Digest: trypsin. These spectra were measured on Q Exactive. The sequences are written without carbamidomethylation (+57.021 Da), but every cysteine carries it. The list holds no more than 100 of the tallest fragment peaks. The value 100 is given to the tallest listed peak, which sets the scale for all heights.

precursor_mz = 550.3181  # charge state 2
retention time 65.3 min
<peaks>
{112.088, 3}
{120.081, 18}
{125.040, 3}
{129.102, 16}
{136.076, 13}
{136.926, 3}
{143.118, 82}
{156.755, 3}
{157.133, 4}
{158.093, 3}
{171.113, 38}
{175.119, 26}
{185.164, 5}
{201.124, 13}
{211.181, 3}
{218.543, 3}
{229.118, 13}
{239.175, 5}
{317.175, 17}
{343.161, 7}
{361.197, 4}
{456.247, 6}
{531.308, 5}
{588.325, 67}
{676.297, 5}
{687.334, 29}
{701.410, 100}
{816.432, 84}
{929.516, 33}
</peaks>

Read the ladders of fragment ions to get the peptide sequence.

The precursor m/z of 550.3181 at charge 2+ translates to a neutral mass of 1098.622 Da.

y ladder, starting at 19.018 for water plus a proton, read from the C-terminus:
y1 175.119: +156.101 = R
y2 361.197: +186.078 = W
y4 531.308: +170.111 = possibly A + V, or G + L/I
y5 588.325: +57.017 = G
y6 701.410: +113.085 = L/I
y7 816.432: +115.022 = D
y8 929.516: +113.084 = L/I
Delta mass, final y ion to intact peptide (MH+): 170.11 = possibly A + V, or G + L/I

What the steps support is [gap 170.11]LDLG[gap 170.111]WR; they leave the rest open. I and L are not distinguished.

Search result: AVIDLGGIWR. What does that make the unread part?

AV weighs 170.106, for the gap of 170.11.
GI weighs 170.106, for the gap of 170.111.
Its calculated mass is 1098.619 Da, and the precursor gives 1098.622.

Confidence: confident
Peaks accounted for: imm R-NH3 112.09, a2 143.12, y1-NH3 158.09, b2 171.11, y1 175.12, internal ID-CO 201.12, internal ID 229.12, internal DLGG 343.16, y2 361.20, y4 531.31, y5 588.33, y6 701.41, y7 816.43, y8 929.52